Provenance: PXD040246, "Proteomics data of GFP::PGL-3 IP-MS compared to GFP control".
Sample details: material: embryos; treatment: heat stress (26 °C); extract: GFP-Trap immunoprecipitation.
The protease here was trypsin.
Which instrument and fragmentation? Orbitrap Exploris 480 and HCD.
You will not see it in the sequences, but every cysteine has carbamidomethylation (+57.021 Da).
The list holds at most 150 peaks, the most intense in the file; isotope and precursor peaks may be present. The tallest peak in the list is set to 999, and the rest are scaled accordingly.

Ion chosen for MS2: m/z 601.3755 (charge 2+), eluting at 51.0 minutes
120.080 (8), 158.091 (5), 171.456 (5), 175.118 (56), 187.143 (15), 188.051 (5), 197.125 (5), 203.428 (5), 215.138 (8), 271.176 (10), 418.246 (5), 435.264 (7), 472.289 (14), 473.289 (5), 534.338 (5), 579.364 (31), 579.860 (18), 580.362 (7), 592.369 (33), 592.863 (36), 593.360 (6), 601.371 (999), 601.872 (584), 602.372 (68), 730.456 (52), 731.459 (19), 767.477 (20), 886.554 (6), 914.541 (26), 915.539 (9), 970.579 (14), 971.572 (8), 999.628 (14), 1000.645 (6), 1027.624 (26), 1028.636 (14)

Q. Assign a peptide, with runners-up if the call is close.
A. LTTRPVVFLR (confidence 99%)

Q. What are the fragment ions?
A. 120.080: immonium F; 158.091: y1-NH3; 175.118: y1; 187.143: a2; 197.125: b2-H2O; 215.138: b2; 271.176: y2-NH3; 418.246: y3-NH3; 472.289: b4; 473.289: b4 isotope; 534.338: y4; 592.369: precursor-H2O²⁺; 592.863: precursor-NH3²⁺; 593.360: precursor-NH3²⁺ isotope; 601.371: precursor²⁺; 601.872: precursor²⁺ isotope; 602.372: precursor²⁺ 2nd isotope; 730.456: y6; 731.459: y6 isotope; 767.477: b7; 886.554: y7; 914.541: b8; 915.539: b8 isotope; 970.579: y8-NH3; 999.628: a9; 1027.624: b9; 1028.636: b9 isotope